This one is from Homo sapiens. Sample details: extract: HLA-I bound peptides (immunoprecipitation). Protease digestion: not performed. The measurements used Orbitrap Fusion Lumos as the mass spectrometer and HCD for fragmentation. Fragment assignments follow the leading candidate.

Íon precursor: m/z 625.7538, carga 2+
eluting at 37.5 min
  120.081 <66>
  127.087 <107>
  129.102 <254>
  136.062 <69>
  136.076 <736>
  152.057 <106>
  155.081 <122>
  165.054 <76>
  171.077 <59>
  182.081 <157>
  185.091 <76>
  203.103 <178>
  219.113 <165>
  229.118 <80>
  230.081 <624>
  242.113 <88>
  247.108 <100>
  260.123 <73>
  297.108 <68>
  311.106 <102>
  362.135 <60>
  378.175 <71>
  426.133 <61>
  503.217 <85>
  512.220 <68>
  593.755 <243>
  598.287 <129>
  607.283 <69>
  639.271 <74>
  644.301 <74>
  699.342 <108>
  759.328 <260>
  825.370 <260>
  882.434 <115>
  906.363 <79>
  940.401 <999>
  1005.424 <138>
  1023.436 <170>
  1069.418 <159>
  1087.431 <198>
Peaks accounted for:
- immonium Y, 136.076
- y1+, 182.081
- b2-CH4SO+, 247.108
- y2+, 297.108
- b2+, 311.106
- b3-CH4SO+, 362.135
- b3+, 426.133
- p-CH4SO++, 593.755
- y5+, 639.271
- y7+, 825.370
- y8+, 940.401
- b9-CH4SO+, 1005.424
- y9-CH4SO+, 1023.436
- b9+, 1069.418
- y9+, 1087.431
Top candidate: YM[+15.9949]DSVRDADY [0.99]
Modifications: oxidation on M2
Chemical formula: C52H75N13O21S
Monoisotopic mass: 1249.4921 Da
Error: +0.7 ppm
Intensity explained: 52%
Bond coverage: 6 of 9
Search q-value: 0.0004
Source protein: Mineralocorticoid receptor (NR3C2, P08235)
Protein positions: 108-117
Species: Homo sapiens
Order taken from the database: S4-V5, R6-A8